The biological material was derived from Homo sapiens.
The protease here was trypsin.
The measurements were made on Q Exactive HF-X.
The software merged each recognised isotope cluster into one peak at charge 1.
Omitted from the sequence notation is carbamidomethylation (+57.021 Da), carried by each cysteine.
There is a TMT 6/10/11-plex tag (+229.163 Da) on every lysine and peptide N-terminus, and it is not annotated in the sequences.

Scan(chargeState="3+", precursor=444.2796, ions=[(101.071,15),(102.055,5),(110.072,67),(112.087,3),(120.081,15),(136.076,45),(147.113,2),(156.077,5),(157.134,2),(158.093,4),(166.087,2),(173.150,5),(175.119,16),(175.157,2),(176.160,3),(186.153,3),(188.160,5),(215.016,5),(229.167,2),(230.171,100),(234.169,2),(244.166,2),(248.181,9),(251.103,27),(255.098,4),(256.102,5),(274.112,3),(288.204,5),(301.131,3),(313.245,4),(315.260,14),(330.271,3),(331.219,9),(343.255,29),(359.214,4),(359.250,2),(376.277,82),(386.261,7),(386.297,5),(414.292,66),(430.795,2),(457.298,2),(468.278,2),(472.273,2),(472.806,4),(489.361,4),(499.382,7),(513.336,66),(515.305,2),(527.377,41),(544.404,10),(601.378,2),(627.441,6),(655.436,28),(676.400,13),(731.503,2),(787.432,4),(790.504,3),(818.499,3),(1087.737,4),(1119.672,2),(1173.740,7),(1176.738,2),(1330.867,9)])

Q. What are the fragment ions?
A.
immonium Q: 101.071
immonium H: 110.072
immonium Y: 136.076
cleaved tag: 230.171
int YH: 301.131
a(1): 315.260
b(1): 343.255
y(1)-NH3: 359.250
y(1): 376.277
a(2): 386.297
b(2): 414.292
a(3): 499.382
y(2): 513.336
b(3): 527.377
a(4): 627.441
b(4): 655.436
y(3): 676.400
y(4)-NH3: 787.432
a(5): 790.504
b(5): 818.499

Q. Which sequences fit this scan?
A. {"IALQYHK": "99%"}

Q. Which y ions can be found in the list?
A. y1, y2 and y3.